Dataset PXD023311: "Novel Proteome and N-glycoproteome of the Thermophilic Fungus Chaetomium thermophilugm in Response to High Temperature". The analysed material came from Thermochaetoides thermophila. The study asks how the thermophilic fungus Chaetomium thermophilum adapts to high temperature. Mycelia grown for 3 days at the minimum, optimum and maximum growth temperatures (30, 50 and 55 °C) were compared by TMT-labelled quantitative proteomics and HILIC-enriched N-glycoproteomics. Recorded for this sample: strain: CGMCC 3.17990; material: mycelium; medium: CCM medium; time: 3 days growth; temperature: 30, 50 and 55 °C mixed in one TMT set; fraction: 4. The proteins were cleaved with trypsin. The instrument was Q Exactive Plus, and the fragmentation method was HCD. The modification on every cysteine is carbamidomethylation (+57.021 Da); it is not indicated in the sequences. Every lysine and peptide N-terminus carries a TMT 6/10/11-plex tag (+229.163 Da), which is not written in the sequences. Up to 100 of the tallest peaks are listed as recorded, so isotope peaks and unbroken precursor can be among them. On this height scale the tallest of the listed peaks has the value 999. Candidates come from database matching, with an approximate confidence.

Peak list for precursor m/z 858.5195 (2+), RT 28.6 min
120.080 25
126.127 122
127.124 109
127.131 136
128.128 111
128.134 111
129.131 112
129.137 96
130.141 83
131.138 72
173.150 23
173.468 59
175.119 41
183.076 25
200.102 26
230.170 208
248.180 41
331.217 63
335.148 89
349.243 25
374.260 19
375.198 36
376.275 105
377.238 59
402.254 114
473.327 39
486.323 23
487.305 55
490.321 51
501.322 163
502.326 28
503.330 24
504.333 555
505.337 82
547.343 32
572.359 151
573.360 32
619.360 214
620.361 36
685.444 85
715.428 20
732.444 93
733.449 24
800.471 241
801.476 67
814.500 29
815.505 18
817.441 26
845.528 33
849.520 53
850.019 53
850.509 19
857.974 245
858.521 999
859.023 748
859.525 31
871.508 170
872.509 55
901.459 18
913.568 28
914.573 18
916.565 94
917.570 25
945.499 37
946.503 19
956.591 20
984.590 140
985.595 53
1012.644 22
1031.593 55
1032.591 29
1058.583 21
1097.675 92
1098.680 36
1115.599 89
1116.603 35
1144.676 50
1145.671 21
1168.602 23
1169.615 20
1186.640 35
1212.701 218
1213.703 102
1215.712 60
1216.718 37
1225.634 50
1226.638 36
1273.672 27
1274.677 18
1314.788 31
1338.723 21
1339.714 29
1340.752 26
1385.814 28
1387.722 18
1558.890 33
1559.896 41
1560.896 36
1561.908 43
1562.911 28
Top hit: TAVALDAILN[Deamidated]QK (0.99)
Chemical formula: C71[13C]8H136N16[15N]2O23
Theoretical neutral mass: 1715.0235 Da
Matched intensity: 80%
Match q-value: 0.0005
Protein match: ATP synthase subunit alpha (CTHT_0073120, G0SHR7)
Location: 217-228
Taxon: Chaetomium thermophilum
Stretches of unproven order: none
Marked peaks: 126.13 is tag reporter, 127.12 is tag reporter, 127.13 is tag reporter, 128.13 is tag reporter, 128.13 is tag reporter, 129.13 is tag reporter, 129.14 is tag reporter, 130.14 is tag reporter, 131.14 is tag reporter, 230.17 is intact tag, 331.22 is b1, 374.26 is a2, 376.28 is y1, 402.25 is b2, 473.33 is a3, 486.32 is y2-H2O, 487.31 is y2-NH3, 501.32 is b3, 502.33 is b3 13C, 504.33 is y2, 505.34 is y2 13C, 572.36 is b4, 573.36 is b4 13C, 619.36 is y3, 620.36 is y3 13C, 685.44 is b5, 732.44 is y4, 733.45 is y4 13C, 800.47 is b6, 801.48 is b6 13C, 845.53 is y5, 849.52 is prec-H2O²⁺, 850.02 is prec-H2O²⁺ 13C, 858.52 is prec²⁺, 859.02 is prec²⁺ 13C, 859.53 is prec²⁺ 13C2, 871.51 is b7, 872.51 is b7 13C, 916.57 is y6, 917.57 is y6 13C, 956.59 is a8, 984.59 is b8, 985.60 is b8 13C, 1031.59 is y7, 1032.59 is y7 13C, 1097.68 is b9, 1098.68 is b9 13C, 1144.68 is y8, 1145.67 is y8 13C, 1212.70 is b10, 1213.70 is b10 13C, 1215.71 is y9, 1216.72 is y9 13C, 1314.79 is y10, 1340.75 is b11, 1385.81 is y11